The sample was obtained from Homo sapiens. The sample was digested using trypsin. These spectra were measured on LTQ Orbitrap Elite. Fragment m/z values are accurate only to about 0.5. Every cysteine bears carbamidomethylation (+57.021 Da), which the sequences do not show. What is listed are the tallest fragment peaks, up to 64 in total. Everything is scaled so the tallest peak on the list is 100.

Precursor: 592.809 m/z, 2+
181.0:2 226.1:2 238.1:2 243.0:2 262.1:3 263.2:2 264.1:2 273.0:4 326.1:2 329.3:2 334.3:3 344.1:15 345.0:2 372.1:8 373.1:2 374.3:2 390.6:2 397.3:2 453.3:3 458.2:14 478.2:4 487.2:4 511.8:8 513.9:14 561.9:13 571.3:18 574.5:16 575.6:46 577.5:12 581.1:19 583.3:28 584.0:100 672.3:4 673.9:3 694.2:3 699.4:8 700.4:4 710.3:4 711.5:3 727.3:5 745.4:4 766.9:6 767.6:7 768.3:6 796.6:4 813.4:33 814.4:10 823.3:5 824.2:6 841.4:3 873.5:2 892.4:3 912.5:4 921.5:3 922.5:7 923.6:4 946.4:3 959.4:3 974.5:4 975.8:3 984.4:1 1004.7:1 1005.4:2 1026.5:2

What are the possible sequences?
GTNVNQLNYR[+6.0201]
Estimated probability: 99%

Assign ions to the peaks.
181.0 y1, 273.0 b3, 344.1 y2, 372.1 b4, 373.1 b4 isotope, 458.2 y3, 513.9 y8²⁺, 571.3 y4, 584.0 precursor-H2O²⁺, 710.3 b7-NH3, 727.3 b7, 813.4 y6, 814.4 y6 isotope, 823.3 b8-H2O, 841.4 b8, 912.5 y7, 1026.5 y8

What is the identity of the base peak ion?
m/z 584.0 represents precursor-H2O²⁺, namely the whole peptide after loss of water.

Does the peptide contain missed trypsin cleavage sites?
It has none.